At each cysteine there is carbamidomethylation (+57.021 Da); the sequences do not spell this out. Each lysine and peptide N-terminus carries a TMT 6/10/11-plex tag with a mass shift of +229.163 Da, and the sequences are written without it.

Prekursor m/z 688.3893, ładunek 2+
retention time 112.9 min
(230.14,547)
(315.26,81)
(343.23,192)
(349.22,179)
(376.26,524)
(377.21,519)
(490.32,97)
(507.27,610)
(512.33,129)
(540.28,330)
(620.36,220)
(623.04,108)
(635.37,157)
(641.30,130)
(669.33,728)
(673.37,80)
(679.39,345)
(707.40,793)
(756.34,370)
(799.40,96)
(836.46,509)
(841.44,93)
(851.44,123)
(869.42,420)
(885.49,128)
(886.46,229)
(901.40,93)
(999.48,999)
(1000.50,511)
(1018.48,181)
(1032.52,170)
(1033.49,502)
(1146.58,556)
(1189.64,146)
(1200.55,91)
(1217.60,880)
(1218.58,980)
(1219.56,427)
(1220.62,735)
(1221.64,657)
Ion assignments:
376.26 y(1)
507.27 y(2)
620.36 y(3)
707.40 y(4)
836.46 y(5)
999.48 y(6)
540.28 b(2)
669.33 b(3)
756.34 b(4)
869.42 b(5)
490.32 y(2)-NH3
851.44 b(5)-H2O
349.22 a(1)
512.33 a(2)
641.30 a(3)
841.44 a(5)
679.39 prec-H2O²⁺
Candidates:
1) FYESIMK (0.99)
Elemental formula: C59[13C]8H104N10[15N]2O16S; Monoisotopic mass: 1374.7623 Da; Error: +1.3 ppm; Share of listed intensity explained: 45%; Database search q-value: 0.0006; Taxon: Homo sapiens

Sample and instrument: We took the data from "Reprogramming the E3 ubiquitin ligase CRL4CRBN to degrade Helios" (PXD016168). The biological source of the sample is Homo sapiens. Sample conditions: run type: fraction series; strain: Jurkat; material: cells; health: T-cell acute lymphoblastic leukemia cell line; time: 4 hours; tmt channels: vehicle (DMSO) x3, ALV1 1 µM, ALV2 1 µM; fraction: 4. Peptides were produced with trypsin as the protease. Fragmentation was carried out by CID, with Orbitrap Fusion Lumos as the instrument. Expect fragment mass errors of up to 0.5 m/z.